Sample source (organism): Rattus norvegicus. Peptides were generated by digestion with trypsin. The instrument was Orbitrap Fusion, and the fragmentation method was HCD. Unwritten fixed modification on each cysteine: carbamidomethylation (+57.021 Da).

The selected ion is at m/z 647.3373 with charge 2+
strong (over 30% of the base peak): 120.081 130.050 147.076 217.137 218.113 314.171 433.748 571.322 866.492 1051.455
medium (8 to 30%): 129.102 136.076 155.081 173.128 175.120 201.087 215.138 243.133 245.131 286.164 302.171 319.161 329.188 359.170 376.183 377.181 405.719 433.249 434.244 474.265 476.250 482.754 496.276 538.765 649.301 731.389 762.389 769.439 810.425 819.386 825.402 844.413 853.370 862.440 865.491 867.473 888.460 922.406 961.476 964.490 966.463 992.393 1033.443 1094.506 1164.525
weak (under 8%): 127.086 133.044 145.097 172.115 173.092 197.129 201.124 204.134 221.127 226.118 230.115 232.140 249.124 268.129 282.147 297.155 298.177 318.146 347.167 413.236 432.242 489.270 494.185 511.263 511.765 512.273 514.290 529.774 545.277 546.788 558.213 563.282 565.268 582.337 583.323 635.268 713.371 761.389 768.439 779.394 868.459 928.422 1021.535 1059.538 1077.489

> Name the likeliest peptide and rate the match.
FTQVSPTTLTAQ (firm, 99%)

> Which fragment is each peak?
120.081,immonium F
130.050,y(1)-17
147.076,y(1)
201.087,y(2)-17
218.113,y(2)
221.127,a(2)
249.124,b(2)
319.161,y(3)
359.170,b(3)-18
377.181,b(3)
413.236,internal-PTTL
432.242,y(4)
476.250,b(4)
514.290,internal-PTTLT
545.277,b(5)-18
563.282,b(5)
731.389,y(7)
761.389,b(7)
844.413,b(8)-18
1059.538,b(10)-17

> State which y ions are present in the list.
y1, y2, y3, y4 and y7.

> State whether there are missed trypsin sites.
It has none.